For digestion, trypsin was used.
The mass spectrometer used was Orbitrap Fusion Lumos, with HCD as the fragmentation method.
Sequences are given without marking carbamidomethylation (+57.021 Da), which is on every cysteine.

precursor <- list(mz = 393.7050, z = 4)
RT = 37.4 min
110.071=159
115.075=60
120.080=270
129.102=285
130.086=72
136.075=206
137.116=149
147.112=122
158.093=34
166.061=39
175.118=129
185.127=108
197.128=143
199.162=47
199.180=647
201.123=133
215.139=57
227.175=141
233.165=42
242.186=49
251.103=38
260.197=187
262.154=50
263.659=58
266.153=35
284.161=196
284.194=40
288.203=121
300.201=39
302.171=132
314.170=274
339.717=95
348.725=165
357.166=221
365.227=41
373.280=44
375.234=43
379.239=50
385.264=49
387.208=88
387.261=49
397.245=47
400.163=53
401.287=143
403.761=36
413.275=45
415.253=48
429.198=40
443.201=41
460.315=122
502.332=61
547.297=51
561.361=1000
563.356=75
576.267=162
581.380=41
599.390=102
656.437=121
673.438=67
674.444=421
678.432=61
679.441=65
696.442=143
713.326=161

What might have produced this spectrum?
LK[+8.0142]DYAFIHFDER[+10.0083]
Match confidence: 0.99

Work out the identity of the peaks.
- 185.127: y1 +R[+10.0083]
- 314.170: y2 +E
- 429.198: y3 +D
- 576.267: y4 +F
- 713.326: y5 +H
- 357.166: y5^2
- 365.227: b3 +LK[+8.0142]D
- 400.163: internal-HFD
- 110.071: Imm-H
- 120.080: Imm-F
- 136.075: Imm-Y

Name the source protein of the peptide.
Heterogeneous nuclear ribonucleoprotein Q (SYNCRIP, O60506), residues 370 to 381.

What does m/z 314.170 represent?
m/z: 314.170 | Ion: y2 | Description: the last 2 residues (ER), charge 1+

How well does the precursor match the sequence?
Computed m/z 393.7048, giving +0.6 ppm error.